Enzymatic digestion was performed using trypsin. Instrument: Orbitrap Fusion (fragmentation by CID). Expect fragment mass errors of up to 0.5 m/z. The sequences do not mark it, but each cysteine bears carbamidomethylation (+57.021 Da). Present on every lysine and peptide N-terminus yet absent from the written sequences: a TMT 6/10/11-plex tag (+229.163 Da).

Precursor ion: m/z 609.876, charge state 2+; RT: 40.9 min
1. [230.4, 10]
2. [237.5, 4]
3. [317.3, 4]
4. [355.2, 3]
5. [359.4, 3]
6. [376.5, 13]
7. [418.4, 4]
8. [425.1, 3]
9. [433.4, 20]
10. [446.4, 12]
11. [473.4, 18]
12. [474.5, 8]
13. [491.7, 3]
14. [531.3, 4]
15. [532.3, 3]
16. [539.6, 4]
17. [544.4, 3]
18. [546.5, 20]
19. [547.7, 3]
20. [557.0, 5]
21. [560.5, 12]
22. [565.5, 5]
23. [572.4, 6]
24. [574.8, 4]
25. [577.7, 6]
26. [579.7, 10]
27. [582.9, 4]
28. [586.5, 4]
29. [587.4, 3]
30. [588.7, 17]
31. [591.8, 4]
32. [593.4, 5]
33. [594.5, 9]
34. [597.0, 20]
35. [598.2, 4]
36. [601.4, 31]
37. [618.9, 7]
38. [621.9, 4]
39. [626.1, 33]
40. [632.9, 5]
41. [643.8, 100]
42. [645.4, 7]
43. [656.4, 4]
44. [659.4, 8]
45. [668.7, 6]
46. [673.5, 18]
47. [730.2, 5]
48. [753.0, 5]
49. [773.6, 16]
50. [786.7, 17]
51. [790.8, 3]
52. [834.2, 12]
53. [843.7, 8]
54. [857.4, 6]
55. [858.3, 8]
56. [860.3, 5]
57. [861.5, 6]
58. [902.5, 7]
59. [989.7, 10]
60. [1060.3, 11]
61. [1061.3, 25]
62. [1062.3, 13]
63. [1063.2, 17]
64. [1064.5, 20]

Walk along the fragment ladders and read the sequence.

Precursor neutral mass is 1217.737 Da (m/z 609.876, charge state 2+).

From the C-terminus, the y series, with water plus one proton (19.018) as its origin:
y1 376.5: +357.5 = K(+229.16)
y2 433.4: +56.9 = G
y3 546.5: +113.1 = L/I
y5 773.6: +227.1 = a gap (could be A + R, or L/I + N, or Q + V, in either order)
Last y ion to MH+: 445.1 = a gap (could be D + T, or E + S, after taking off the terminal +229.16, in either order)

Series: b; read from: N-terminus; start: a proton (1.007):
b1 317.3: +316.3 = S with the terminal +229.16
b2 446.4: +129.1 = E
b3 560.5: +114.1 = N
b4 673.5: +113.0 = L/I
b5 786.7: +113.2 = L/I
b6 843.7: +57.0 = G
Subtracting water and the last b ion from MH+: 357.0 = K(+229.16)

Peptide: SENLLGK | calculated mass: 1217.739 Da. The steps do not tell L from I, so the letters chosen there are not shown by the ladders.

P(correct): 99%
What each peak is: 433.4 y2, 546.5 y3, 673.5 b4, 786.7 b5, 773.6 y5, 376.5 y1, 560.5 b3, 446.4 b2, 843.7 b6, 418.4 a2, 317.3 b1, 359.4 y1-NH3